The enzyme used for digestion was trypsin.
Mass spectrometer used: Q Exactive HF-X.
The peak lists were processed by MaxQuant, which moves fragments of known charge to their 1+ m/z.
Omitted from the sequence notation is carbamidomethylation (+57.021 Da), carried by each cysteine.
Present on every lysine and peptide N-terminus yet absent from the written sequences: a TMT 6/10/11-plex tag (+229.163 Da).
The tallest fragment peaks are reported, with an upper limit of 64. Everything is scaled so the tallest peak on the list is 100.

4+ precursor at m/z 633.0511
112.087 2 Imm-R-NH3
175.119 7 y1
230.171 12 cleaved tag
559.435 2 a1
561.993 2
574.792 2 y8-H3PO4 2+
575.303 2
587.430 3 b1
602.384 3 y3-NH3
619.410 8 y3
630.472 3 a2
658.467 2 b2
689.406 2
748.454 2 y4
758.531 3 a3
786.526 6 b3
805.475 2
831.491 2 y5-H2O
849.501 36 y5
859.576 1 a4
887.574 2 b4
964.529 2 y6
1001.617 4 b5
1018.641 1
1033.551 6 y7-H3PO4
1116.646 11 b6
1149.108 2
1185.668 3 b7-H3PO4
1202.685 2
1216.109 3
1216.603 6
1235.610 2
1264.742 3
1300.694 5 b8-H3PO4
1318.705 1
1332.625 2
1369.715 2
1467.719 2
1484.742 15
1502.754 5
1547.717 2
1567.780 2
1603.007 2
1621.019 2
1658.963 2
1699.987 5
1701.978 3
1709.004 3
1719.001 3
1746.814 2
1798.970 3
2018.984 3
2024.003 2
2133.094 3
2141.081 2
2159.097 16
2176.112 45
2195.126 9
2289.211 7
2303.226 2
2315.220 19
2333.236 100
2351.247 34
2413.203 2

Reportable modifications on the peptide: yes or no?
Affirmative: phosphorylation on S7 and phosphorylation on S9.

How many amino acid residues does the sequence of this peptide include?
It has 15 residues.

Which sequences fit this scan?
KAQTNDS[+79.9663]DS[+79.9663]DTESKR
Match confidence: very high

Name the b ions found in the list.
b1, b2, b3, b4, b5 and b6.

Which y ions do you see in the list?
y1, y3, y4, y5 and y6.